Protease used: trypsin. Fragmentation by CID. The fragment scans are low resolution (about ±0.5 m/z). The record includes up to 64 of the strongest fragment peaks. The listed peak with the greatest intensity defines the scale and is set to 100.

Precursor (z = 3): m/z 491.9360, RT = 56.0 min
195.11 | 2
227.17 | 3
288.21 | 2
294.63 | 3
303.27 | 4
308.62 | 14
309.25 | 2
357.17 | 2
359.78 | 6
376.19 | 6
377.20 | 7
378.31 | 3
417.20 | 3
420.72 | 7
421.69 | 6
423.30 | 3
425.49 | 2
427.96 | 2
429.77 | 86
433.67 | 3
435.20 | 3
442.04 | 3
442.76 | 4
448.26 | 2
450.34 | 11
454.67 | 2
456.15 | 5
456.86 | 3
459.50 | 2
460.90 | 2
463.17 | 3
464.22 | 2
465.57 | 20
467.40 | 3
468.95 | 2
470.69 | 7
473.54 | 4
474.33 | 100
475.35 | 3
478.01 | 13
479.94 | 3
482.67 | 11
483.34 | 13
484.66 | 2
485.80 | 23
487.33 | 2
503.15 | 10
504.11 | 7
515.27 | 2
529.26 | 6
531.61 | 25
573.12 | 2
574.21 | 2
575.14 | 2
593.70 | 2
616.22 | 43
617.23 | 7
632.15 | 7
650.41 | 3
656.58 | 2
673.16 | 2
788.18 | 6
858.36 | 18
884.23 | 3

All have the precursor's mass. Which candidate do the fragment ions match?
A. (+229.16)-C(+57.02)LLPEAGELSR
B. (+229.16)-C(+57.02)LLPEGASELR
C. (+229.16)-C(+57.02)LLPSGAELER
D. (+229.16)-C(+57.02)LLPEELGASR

It's B: (+229.16)-C(+57.02)LLPEGASELR. Counting the matched b and y ions gives 7 for A, 10 for B, 8 for C and 7 for D.

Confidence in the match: 99%
Marked peaks:
417.20	y_3
632.15	y_6
858.36	y_8
429.77	y_8^2
503.15	b_2
616.22	b_3
450.34	b_6^2
617.23	b_3 iso1